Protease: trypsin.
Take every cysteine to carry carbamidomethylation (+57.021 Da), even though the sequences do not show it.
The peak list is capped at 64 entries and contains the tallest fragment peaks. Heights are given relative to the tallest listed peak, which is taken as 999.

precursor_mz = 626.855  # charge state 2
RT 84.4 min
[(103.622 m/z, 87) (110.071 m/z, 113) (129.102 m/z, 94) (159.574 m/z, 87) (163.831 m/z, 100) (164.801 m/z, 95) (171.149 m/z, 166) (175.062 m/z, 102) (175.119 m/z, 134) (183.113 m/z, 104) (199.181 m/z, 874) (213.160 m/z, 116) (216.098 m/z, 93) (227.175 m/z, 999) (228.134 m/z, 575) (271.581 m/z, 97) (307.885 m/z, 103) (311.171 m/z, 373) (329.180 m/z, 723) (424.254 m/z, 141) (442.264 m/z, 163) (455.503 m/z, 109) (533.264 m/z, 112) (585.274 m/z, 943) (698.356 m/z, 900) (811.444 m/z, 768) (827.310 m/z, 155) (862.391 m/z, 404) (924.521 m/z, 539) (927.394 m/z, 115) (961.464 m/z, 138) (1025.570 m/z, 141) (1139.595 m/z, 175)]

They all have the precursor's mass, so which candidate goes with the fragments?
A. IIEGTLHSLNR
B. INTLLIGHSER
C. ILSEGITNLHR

B. Compare the matched b and y ions: 3 for A, 9 for B and 3 for C.

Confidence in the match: 99%
Annotated peaks: 227.175: int(LL), 585.274: y5, 698.356: y6, 199.181: int(LL-CO), 811.444: y7, 329.180: b3, 228.134: b2, 924.521: y8, 311.171: b3-H2O, 442.264: b4, 424.254: b4-H2O, 1025.570: y9, 175.119: y1, 110.071: immonium H, 216.098: int(NT)